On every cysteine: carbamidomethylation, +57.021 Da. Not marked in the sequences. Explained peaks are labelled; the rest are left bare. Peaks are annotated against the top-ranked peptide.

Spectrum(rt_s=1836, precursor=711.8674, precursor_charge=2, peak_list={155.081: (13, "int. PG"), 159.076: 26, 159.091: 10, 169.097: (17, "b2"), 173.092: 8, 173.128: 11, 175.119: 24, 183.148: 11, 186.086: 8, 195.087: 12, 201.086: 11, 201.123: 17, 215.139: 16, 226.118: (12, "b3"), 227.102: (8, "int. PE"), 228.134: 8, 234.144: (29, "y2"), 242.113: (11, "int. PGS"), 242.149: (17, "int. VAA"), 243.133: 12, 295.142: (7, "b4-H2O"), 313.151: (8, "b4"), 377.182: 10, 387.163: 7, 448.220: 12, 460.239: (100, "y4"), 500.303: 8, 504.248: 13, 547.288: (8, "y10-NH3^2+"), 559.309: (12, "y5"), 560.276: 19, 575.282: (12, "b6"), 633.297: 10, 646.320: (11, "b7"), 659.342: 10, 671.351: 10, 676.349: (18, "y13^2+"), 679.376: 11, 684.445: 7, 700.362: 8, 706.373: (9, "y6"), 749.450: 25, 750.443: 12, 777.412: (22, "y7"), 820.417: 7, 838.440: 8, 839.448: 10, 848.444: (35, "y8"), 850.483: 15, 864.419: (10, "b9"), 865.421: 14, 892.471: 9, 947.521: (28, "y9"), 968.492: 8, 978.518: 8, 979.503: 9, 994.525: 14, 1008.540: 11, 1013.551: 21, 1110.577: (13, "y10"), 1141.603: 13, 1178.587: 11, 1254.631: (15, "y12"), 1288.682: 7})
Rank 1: APGSYVAAFVPESK
Reliability: 99%
Modifications: none
Chemical formula: C66H99N15O20
Calculated monoisotopic mass: 1421.7191 Da
Share of listed intensity explained: 45%
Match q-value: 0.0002

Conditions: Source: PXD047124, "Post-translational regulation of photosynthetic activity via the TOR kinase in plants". Source species: Nicotiana benthamiana. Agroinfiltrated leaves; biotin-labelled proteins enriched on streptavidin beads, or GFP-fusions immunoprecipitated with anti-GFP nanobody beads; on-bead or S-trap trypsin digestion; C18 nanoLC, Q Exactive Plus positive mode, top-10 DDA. Sample details: material: leaf; treatment: biotin labelling; time: 2 h; extract: streptavidin enrichment of biotinylated proteins. Enzyme: trypsin. Method used for fragmentation: HCD.